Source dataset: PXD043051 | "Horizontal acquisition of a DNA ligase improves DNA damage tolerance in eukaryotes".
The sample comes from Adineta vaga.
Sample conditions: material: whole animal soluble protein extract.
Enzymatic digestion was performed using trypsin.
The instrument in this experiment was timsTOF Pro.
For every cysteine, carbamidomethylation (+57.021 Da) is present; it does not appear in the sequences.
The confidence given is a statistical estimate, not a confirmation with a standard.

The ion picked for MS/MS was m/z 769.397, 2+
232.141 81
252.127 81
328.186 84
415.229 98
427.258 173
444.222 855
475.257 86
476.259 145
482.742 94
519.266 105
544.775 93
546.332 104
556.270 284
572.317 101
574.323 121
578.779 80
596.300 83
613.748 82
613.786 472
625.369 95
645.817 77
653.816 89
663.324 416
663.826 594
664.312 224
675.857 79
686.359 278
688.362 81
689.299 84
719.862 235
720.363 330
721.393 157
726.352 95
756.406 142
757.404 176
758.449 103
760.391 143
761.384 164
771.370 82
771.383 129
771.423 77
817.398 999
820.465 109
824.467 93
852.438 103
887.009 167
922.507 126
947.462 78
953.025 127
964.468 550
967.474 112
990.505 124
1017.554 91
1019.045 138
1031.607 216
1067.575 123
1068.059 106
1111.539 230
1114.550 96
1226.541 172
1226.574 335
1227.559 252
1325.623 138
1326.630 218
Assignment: VLVDFFMNKPDGR, 0.99
Modifications: none
Formula: C70H108N18O19S
Theoretical neutral mass: 1536.7759 Da
Matched intensity: 61%
Bonds covered: 10 of 12
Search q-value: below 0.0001
Measured neutral mass: 1536.779 Da
Order taken from the database: P10-D11, G12-R13
Peak labels: 232.141 [y2+], 328.186 [internal-LVD], 427.258 [b4+], 444.222 [y4+], 475.257 [internal-LVDF], 482.742 [y8++], 546.332 [a5+], 556.270 [y9++], 572.317 [y5+], 574.323 [b5+], 613.786 [y10++], 663.324 [y11++], 663.826 [y11++ 13C], 686.359 [y6+], 719.862 [y12++], 720.363 [y12++ 13C], 721.393 [b6+], 760.391 [precursor-H2O++], 817.398 [y7+], 852.438 [b7+], 964.468 [y8+], 1111.539 [y9+], 1226.574 [y10+], 1325.623 [y11+], 1326.630 [y11+ 13C]